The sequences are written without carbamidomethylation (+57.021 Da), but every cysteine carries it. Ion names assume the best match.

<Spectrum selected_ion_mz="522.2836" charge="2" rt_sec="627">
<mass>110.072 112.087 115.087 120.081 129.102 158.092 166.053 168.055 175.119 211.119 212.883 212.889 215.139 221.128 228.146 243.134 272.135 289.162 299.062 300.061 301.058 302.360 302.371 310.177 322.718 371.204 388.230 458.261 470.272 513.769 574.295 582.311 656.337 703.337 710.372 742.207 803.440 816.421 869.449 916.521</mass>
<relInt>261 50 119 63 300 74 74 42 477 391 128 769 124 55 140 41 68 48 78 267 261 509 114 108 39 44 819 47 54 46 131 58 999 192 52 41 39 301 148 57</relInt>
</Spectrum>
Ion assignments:
112.087  imm. R-NH3
158.092  y1-NH3
175.119  y1
211.119  b2-NH3
215.139  IE-CO internal
228.146  b2
243.134  IE internal
272.135  y2-NH3
289.162  y2
371.204  y3-NH3
388.230  y3
470.272  b4
513.769  parent-NH3²⁺
574.295  y5
656.337  b6
703.337  y6
816.421  y7
869.449  b8
Possible sequences: {"ARIEADVNR": 0.99}
Modified residues: none | Calculated monoisotopic mass: 1042.5520 Da | Precursor error: +0.7 ppm | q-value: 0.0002

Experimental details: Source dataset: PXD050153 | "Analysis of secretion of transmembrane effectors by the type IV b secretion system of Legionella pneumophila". The sample was prepared from Legionella pneumophila. Proteins were digested with trypsin. Note that the data were acquired on Q Exactive with HCD fragmentation.